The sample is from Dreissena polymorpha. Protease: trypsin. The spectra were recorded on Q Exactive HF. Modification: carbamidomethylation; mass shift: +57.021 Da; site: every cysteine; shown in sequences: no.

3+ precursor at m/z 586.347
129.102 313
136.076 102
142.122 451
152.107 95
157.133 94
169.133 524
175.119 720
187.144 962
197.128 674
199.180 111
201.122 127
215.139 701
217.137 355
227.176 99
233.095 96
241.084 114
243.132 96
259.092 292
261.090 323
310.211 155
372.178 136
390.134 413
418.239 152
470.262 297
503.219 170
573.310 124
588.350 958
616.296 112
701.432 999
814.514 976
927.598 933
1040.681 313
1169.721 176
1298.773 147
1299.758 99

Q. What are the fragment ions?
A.
175.119 → y(1)
418.239 → y(3)
588.350 → y(5)
701.432 → y(6)
814.514 → y(7)
927.598 → y(8)
1040.681 → y(9)
1169.721 → y(10)
1298.773 → y(11)
215.139 → b(2)
197.128 → b(2)-H2O
310.211 → b(3)-H2O
187.144 → a(2)
199.180 → int IL-CO
227.176 → int IL
233.095 → int ME-CO
241.084 → int EE-H2O
243.132 → int EI
259.092 → int EE
261.090 → int ME
372.178 → int EEI
390.134 → int MEE
503.219 → int LMEE

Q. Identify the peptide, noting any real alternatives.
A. LTLMEEILLLGLKDR (0.99)

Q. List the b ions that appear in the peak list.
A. b2.

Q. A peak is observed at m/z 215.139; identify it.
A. The signal at m/z 215.139 is annotated b(2): the first 2 residues (LT), charge 1+.